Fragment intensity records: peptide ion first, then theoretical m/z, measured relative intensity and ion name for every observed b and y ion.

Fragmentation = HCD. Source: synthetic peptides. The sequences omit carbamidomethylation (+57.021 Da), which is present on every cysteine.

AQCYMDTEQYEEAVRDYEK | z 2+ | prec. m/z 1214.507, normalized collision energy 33
147.113;13(y1) 200.103;74(b2) 276.155;8(y2) 360.134;100(b3) 439.219;14(y3)
523.197;12(b4) 554.246;8(y4) 710.347;30(y5) 809.415;16(y6) 880.452;30(y7)
1009.495;33(y8) 1034.944;8(y16^2) 1114.959;22(y17^2) 1138.537;34(y9) 1301.601;72(y10)
1429.659;44(y11) 1558.702;24(y12) 1659.750;50(y13) 1774.777;42(y14) 1905.817;31(y15)

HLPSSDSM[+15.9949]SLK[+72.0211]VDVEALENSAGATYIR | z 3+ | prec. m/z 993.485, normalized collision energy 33
175.119;100(y1) 251.150;51(b2) 288.203;25(y2) 312.179;22(y5^2) 451.266;16(y3)
552.314;19(y4) 623.351;16(y5) 636.300;39(b11^2) 680.373;74(y6) 685.835;13(b12^2)
724.326;8(b7) 751.410;36(y7) 838.442;30(y8) 952.485;75(y9) 958.393;11(b9)
1071.478;56(b10) 1081.527;97(y10) 1194.611;47(y11) 1264.595;32(b24^2) 1265.648;42(y12)
1271.594;51(b11) 1272.610;31(y23^2) 1370.662;17(b12) 1394.691;39(y13) 1485.689;14(b13)
1493.759;30(y14) 1584.757;19(b14)

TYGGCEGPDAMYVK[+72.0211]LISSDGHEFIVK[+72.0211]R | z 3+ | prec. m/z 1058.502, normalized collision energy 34
175.119;78(y1) 265.118;19(b2) 375.235;18(y2) 474.303;23(y3) 734.456;29(y5)
1057.579;48(y8) 1172.606;20(y9) 1259.638;20(y10) 1346.670;100(y11) 1459.754;55(y12)
1572.838;42(y13) 1772.954;30(y14)

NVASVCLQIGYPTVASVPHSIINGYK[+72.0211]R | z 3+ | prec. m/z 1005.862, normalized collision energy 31
175.119;16(y1) 214.119;86(b2) 285.156;43(b3) 355.185;7(y5^2) 372.188;22(b4)
375.235;4(y2) 471.256;4(b5) 538.298;4(y3) 580.315;4(y9^2) 595.320;5(y4)
628.841;19(y10^2) 678.375;5(y11^2) 709.363;10(y5) 721.891;7(y12^2) 744.371;1(b7)
806.944;5(y14^2) 822.447;17(y6) 857.468;1(y15^2) 872.429;1(b8) 905.994;68(y16^2)
935.531;5(y7) 987.526;11(y17^2) 1016.037;57(y18^2) 1022.563;9(y8) 1042.535;4(b10)
1072.579;37(y19^2) 1136.608;17(y20^2) 1154.112;1(b22^2) 1159.622;1(y9) 1193.150;12(y21^2)
1256.675;100(y10) 1302.651;1(b12) 1355.743;11(y11) 1442.775;15(y12) 1513.812;13(y13)
1612.881;3(y14) 1810.981;14(y16)